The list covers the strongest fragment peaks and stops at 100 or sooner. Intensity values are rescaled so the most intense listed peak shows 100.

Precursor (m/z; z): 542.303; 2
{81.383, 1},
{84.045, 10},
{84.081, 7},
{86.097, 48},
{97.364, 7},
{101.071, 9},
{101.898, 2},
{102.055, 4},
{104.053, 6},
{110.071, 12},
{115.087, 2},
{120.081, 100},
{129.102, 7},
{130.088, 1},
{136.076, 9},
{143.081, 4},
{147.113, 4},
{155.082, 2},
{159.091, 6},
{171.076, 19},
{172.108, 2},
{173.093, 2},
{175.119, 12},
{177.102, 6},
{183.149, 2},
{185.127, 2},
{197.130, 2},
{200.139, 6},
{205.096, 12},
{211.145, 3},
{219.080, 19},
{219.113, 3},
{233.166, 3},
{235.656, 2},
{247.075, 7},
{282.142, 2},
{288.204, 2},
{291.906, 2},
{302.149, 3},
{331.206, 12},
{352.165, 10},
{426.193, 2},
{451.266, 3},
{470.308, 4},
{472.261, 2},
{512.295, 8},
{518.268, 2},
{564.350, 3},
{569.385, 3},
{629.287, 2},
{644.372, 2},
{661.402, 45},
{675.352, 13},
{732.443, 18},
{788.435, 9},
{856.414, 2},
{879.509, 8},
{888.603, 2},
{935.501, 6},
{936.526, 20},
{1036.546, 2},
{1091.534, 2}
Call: FGFAPLYLR
Estimated probability: 0.99
Mods: none
Elemental formula: C55H78N12O11
Calculated monoisotopic mass: 1082.5913 Da
Matched intensity: 60%
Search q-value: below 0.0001
From protein: Kynureninase (kynU, A1B5B3)
Residues: 374-382
Stretches of unproven order: none
Matched peaks: 120.081 -> Imm-F, 86.097 -> Imm-L/I, 661.402 -> y5, 936.526 -> y8, 732.443 -> y6, 331.206 -> y5++, 175.119 -> y1, 205.096 -> b2, 352.165 -> b3, 136.076 -> Imm-Y, 879.509 -> y7, 177.102 -> a2, 451.266 -> y3, 564.350 -> y4, 211.145 -> int(PL), 219.113 -> int(FA), 288.204 -> y2, 644.372 -> y5-NH3, 183.149 -> int(PL-CO)

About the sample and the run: Sampled organism(s): Paracoccus denitrificans SD1. Conditions of this sample: material: cells. The digesting enzyme was trypsin. Mass spectrometer Orbitrap Exploris 480, fragmentation HCD.